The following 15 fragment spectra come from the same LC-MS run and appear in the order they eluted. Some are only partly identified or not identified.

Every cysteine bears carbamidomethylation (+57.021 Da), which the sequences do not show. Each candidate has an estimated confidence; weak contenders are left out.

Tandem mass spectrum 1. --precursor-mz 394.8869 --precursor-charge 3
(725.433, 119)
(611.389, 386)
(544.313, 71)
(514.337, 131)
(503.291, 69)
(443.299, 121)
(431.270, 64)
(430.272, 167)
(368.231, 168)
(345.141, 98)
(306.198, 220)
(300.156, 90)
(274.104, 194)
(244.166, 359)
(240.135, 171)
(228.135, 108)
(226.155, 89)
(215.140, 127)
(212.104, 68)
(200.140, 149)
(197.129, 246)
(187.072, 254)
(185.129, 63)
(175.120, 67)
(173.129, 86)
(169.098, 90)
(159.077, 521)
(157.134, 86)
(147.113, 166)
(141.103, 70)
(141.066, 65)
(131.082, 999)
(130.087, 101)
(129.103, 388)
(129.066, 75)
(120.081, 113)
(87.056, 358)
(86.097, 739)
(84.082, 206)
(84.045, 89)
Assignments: -
Candidates: unidentified

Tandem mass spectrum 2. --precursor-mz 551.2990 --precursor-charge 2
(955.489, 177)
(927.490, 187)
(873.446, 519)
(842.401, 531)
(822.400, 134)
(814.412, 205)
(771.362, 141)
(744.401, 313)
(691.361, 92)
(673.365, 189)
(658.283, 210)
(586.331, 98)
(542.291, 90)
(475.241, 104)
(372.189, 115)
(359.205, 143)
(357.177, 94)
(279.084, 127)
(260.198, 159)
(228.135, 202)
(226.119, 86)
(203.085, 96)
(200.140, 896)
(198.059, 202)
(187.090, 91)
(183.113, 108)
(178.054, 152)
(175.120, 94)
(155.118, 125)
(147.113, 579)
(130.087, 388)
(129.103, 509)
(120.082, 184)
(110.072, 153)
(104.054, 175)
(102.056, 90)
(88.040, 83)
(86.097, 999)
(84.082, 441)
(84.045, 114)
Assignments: 84.045: imm E-H2O | 84.082: imm K-NH3 | 86.097: imm L/I | 102.056: a1 | 129.103: y1-H2O | 130.087: y1-NH3 | 147.113: y1 | 260.198: y2 | 357.177: int. NEL | 542.291: p-H2O²⁺ | 658.283: b5 | 771.362: b6 | 814.412: a7 | 842.401: b7 | 927.490: a8 | 955.489: b8
Candidates:
1) EERNELALK	0.80

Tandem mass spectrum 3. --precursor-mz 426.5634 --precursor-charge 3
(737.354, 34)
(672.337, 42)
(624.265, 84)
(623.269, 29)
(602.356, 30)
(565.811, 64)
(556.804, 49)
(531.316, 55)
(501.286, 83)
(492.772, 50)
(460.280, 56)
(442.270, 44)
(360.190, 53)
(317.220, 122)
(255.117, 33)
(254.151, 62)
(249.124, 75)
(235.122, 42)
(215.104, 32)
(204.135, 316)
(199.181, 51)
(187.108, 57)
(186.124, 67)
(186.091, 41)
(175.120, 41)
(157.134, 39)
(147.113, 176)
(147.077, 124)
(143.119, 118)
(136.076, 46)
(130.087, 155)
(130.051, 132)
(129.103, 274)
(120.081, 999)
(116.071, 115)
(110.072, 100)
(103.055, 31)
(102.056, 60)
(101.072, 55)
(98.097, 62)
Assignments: -
Candidates: none found

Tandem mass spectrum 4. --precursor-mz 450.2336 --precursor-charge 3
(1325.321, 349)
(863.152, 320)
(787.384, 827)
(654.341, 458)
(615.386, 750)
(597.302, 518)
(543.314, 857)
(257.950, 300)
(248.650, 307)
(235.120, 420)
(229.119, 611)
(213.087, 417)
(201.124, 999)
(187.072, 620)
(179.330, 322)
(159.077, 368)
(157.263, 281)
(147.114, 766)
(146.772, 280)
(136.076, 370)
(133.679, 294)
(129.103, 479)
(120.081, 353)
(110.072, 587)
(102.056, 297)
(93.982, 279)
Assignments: -
Candidates: none found

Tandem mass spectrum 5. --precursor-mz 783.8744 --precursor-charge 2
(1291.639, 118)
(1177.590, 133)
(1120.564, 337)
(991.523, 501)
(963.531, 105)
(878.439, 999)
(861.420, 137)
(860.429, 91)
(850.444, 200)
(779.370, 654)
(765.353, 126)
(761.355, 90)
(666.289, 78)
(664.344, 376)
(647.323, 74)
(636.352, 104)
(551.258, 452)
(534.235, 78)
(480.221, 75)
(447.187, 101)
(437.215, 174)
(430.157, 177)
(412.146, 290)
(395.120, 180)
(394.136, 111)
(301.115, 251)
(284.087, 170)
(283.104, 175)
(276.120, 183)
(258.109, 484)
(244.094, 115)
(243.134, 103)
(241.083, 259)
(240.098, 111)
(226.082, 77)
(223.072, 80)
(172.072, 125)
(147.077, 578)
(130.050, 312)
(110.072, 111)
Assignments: -
Candidates: no confident match

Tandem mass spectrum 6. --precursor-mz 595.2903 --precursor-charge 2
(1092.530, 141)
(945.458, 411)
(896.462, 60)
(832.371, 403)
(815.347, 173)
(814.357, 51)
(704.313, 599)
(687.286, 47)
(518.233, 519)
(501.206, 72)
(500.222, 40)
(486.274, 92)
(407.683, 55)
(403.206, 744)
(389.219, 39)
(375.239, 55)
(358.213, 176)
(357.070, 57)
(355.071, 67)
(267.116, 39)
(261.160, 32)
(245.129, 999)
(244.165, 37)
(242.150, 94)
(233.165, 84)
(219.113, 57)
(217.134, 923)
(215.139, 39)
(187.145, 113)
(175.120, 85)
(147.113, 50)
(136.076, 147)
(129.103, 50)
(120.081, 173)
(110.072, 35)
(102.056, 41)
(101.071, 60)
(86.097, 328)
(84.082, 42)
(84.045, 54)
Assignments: -
Candidates: unidentified

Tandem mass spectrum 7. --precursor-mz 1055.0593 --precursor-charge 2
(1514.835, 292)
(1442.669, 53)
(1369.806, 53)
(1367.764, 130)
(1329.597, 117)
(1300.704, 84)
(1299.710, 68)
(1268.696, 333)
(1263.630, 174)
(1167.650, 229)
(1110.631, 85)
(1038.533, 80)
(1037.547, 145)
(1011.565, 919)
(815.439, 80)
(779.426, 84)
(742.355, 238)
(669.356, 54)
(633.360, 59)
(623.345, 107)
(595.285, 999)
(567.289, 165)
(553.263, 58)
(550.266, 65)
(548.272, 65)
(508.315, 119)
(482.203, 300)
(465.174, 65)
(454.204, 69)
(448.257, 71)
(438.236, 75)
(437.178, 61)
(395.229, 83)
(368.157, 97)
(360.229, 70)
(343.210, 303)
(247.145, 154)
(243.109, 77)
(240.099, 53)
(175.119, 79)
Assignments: -
Candidates: unknown

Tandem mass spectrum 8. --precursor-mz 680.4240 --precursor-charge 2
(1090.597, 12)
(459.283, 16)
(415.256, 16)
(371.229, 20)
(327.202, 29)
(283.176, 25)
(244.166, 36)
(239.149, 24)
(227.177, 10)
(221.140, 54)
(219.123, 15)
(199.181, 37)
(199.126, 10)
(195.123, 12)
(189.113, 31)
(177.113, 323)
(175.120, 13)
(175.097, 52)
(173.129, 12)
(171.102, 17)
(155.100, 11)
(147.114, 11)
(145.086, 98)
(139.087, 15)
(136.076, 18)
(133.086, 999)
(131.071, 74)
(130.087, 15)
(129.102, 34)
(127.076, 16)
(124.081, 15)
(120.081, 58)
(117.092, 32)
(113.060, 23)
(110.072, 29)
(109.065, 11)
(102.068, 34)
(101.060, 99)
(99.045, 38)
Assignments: -
Candidates: unassigned

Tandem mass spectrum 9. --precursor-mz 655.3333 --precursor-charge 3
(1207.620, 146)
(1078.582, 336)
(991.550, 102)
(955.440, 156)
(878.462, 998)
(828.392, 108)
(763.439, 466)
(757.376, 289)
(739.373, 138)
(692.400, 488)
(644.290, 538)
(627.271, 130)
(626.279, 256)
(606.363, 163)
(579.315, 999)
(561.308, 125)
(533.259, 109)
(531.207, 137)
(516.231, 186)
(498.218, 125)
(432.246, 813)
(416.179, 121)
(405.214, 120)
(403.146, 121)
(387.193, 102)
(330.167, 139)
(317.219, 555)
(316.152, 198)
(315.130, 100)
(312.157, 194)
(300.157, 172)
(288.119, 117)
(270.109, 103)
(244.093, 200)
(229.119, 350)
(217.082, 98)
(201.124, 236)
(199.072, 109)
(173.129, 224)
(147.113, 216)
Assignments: 626.279: b4-H2O | 627.271: b4-NH3 | 644.290: b4 | 739.373: b5-H2O | 757.376: b5 | 1078.582: y8 | 1207.620: y9
Candidates:
1) WRWDLEHIEHHHLR	0.40

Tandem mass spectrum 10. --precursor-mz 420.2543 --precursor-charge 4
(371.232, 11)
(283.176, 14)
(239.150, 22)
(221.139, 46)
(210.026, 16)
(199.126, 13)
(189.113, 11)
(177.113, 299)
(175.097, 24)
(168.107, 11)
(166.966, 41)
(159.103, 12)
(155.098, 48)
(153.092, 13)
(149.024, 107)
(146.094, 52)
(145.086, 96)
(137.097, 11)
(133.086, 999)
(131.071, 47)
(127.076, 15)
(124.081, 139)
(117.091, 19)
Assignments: -
Candidates: no reliable match

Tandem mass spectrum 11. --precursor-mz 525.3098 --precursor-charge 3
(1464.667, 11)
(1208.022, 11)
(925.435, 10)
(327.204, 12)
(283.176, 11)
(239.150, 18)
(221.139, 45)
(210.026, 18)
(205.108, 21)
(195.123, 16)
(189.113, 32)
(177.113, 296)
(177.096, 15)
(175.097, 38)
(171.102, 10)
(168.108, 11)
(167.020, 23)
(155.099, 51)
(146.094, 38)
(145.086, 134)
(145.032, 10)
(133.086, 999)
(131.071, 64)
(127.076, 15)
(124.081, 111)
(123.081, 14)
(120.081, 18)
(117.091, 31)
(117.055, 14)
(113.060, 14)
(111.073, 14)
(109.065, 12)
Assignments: -
Candidates: no confident match

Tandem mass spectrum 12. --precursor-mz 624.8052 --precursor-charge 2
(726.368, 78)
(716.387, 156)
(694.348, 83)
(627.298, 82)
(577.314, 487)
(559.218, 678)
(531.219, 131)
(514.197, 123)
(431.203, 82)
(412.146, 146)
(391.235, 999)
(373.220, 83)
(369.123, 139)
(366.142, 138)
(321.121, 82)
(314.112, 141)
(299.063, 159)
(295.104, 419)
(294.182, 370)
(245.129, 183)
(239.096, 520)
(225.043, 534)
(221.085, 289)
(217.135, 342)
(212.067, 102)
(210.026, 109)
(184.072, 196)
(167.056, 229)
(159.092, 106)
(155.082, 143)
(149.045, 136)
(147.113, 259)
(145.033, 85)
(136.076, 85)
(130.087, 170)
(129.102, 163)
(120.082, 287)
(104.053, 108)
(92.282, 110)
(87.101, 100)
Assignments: -
Candidates: unidentified

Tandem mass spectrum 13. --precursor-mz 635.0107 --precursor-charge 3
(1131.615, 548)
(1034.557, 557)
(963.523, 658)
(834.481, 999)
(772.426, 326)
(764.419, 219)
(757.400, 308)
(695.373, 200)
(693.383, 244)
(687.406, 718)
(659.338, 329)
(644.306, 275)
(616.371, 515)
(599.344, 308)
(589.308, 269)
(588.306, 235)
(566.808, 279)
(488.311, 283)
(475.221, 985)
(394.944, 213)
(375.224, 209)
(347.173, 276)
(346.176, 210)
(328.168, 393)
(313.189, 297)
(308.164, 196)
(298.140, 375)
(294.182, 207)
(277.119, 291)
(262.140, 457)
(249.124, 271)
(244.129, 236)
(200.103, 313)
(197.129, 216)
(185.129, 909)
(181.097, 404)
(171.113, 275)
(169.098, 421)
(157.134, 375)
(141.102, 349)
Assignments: -
Candidates: no peptide assigned

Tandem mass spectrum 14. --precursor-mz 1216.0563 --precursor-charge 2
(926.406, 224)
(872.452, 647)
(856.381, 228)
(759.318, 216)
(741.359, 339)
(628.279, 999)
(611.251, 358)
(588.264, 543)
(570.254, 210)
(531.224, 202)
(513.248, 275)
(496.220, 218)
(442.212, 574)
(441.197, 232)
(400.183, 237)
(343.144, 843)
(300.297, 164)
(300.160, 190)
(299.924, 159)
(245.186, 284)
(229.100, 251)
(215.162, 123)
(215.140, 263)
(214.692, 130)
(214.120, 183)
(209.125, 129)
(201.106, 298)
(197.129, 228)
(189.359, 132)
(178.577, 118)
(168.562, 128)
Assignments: 215.140: a2 | 245.186: y2 | 343.144: int. PMN | 400.183: int. NVAD | 441.197: b4-H2O | 442.212: int. PMNV | 513.248: int. PMNVA | 588.264: b5-H2O | 628.279: int. PMNVAD | 856.381: b7 | 872.452: y8
Candidates:
1) EIESFYSTQVDEMPMNVADLI	0.60

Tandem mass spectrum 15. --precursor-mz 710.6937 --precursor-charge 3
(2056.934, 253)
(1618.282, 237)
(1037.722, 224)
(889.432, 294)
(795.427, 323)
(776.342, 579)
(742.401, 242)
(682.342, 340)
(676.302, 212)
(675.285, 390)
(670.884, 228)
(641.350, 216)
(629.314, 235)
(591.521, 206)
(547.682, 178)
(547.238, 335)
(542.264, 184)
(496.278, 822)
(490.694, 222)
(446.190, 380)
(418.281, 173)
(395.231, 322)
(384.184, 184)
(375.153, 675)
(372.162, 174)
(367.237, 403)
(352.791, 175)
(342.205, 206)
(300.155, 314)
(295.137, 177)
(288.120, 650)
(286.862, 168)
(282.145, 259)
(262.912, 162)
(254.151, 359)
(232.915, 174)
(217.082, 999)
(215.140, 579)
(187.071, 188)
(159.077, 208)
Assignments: -
Candidates: not identified

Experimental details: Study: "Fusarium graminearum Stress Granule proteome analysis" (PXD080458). The sample was obtained from Fusarium graminearum. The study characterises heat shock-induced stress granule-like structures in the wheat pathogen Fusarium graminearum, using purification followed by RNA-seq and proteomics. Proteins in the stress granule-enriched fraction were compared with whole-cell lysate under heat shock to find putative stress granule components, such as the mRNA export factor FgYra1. Stress granule-enriched fraction separated by SDS-PAGE; bands excised and trypsin digested; EASY-nLC-1000 with PepMap C18, 90 min gradient; Q Exactive, positive mode, data-dependent top-10 HCD. Sample details: extract: stress granule-enriched fraction. Enzymatic digestion was performed using trypsin. Data acquired on Q Exactive.